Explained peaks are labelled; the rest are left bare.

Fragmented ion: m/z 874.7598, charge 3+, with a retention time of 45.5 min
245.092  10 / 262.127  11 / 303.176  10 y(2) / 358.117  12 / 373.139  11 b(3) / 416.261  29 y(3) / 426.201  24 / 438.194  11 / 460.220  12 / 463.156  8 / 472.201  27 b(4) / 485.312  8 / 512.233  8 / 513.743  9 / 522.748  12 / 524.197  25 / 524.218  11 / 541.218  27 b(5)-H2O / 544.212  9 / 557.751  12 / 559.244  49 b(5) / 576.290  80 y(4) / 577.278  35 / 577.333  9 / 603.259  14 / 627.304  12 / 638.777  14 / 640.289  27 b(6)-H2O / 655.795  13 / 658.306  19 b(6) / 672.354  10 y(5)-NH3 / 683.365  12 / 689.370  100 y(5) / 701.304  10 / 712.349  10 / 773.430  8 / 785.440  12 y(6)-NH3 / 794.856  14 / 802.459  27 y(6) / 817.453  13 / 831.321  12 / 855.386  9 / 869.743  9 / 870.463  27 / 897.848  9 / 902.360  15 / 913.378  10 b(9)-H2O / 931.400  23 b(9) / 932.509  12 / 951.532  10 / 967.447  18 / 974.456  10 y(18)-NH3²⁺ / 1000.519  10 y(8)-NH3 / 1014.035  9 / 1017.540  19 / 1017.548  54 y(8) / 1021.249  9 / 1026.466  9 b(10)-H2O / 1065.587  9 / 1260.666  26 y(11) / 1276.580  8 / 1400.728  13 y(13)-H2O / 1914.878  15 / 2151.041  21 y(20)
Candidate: QDEVSVADSLC(+57.02)ASGSVSQILC(+57.02)LQR
Reliability: 0.85
Not ruled out: none close
Molecular formula: C106H180N32O41S2
Mass error: +5.7 ppm
Intensity explained: 53%
Bond coverage: 12 of 23
Protein: Outer membrane protein assembly factor BamA (bamA, A0A0H3C9L0)
Protein positions: 546-569
Stretches of unproven order: Q1-E3, A7-S9, L10-S13, G14-V16, S17-Q18, Q23-R24

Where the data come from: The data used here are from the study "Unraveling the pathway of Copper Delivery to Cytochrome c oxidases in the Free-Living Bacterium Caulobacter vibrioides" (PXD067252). Source species: Caulobacter vibrioides NA1000. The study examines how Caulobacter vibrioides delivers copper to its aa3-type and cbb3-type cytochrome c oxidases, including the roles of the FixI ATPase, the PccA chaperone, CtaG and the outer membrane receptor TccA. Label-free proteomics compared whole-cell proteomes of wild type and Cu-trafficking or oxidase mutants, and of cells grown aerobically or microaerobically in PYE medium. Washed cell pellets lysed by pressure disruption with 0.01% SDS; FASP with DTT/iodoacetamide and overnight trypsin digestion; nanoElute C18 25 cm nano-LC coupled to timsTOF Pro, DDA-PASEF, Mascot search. The proteins had been digested by trypsin. The measurements were made on timsTOF Pro.